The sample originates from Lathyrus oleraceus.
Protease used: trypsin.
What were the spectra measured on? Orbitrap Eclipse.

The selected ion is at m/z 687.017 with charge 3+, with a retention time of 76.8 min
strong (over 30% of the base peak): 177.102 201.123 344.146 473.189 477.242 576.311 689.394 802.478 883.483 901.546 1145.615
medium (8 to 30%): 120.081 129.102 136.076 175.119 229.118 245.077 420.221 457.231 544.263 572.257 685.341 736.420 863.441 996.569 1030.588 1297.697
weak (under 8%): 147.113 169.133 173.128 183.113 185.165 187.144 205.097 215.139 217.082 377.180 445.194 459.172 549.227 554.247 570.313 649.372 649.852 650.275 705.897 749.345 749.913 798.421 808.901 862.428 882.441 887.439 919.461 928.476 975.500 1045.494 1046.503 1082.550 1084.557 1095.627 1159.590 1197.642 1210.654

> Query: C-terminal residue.
That is lysine (K).

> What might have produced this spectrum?
GFENNSLSDVIFSSSTVKK
Chance of being right: 99%

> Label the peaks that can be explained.
imm(F) 120.081, y1-H2O 129.102, y1 147.113, a2 177.102, b2 205.097, y13 2+ 705.897, y7 736.420, y16 2+ 863.441, y8 883.483, y17-NH3 2+ 919.461, y9 996.569, y10 1095.627, y11 1210.654, y12 1297.697
Likely also present: DIDEVILVGGSTR, 2+, precursor 687.37. Ions: y1 175.119, b2 229.118, b3 344.146, y4 420.221, b4 473.189, y5 477.242, b5 572.257, y6 576.311, b6 685.341, y7 689.394, b7 798.421, y8 802.478, y9 901.546, y10 1030.588, y11 1145.615